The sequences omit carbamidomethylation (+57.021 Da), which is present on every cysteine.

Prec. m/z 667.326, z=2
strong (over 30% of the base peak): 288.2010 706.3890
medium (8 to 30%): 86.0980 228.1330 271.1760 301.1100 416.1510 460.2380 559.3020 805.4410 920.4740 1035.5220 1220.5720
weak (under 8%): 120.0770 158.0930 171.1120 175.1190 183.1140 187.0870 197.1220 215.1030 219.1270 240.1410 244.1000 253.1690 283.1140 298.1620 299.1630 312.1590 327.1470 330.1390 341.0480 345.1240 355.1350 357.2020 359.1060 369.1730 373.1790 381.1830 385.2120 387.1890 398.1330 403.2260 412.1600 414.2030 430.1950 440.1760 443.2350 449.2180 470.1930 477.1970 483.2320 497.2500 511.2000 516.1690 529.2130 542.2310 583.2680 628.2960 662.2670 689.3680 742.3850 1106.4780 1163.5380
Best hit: IGGADDVFVGDIR (very strong)
Molecular formula: C58H92N16O20
Matched intensity: 73%
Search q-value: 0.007
From protein: NAD(P)-binding domain-containing protein (VNO77_08702, A0AAN9R145)
Position in protein: 58-70
Observed mass: 1332.637 Da
Annotated peaks: 288.2010 (y2); 706.3890 (y6); 805.4410 (y7); 86.0980 (Imm-L/I); 228.1330 (b3); 271.1760 (y2-17); 920.4740 (y8); 301.1100 (GGAD internal); 1220.5720 (y12); 559.3020 (y5); 460.2380 (y4); 1035.5220 (y9); 175.1190 (y1); 171.1120 (b2); 511.2000 (b6-18); 443.2350 (y4-17); 1163.5380 (y11); 299.1630 (b4); 628.2960 (b7); 414.2030 (b5); 477.1970 (DDVF internal); 158.0930 (y1-17); 689.3680 (y6-17); 215.1030 (DV internal); 403.2260 (y3); 120.0770 (Imm-F); 529.2130 (b6); 385.2120 (y3-18)

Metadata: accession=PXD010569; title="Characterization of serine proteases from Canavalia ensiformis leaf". organism=Canavalia ensiformis. Sample details: run type: fraction series; material: leaf; extract: water extract, benzamidine-sepharose affinity eluate (serine protease enriched); fraction: gel band 11. The digesting enzyme was trypsin. Note that the instrument was Q-Tof micro.